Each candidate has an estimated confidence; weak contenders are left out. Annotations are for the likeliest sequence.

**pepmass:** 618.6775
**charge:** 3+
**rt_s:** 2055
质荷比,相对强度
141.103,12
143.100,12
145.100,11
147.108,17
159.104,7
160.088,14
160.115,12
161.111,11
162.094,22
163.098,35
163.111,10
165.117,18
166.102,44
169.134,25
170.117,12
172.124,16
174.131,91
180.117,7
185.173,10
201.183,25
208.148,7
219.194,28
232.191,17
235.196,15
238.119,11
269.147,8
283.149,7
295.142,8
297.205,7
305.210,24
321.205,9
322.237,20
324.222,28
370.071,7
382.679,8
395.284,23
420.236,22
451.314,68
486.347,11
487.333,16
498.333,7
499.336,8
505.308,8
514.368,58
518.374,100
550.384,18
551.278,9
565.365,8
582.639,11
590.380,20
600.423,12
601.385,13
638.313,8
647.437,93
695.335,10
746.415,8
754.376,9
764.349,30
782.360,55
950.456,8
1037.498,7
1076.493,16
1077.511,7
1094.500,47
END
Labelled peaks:
305.210 cleaved tag
324.222 y3^2
420.236 b1
451.314 y1
550.384 y2
551.278 b2
638.313 b3
647.437 y3
695.335 b4
764.349 b5-H2O
782.360 b5
950.456 b7
1037.498 b8
1076.493 b9-H2O
1094.500 b9
Best candidate: [+304.2054]-DMSGSPASGIPVK[+304.2054]
P(correct): 99%
Modifications: an iTRAQ 8-plex tag on the N-terminus and an iTRAQ 8-plex tag on K13
Precursor error: -3.8 ppm
Share of listed intensity explained: 33%
Bonds covered: 11 of 12
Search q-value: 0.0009
Source protein: Complement component 4A (C4A, A0AAA9S3H4)
Residues: 392-404
Organism: Bos taurus
Order taken from the database: P6-A7

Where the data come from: The sample analysed here came from Bos taurus. Experimental condition: material: serum; extract: abundant protein depletion (ProteoMiner), tryptic peptides. For digestion, trypsin was used. Fragment spectra were generated by HCD and measured on LTQ Orbitrap.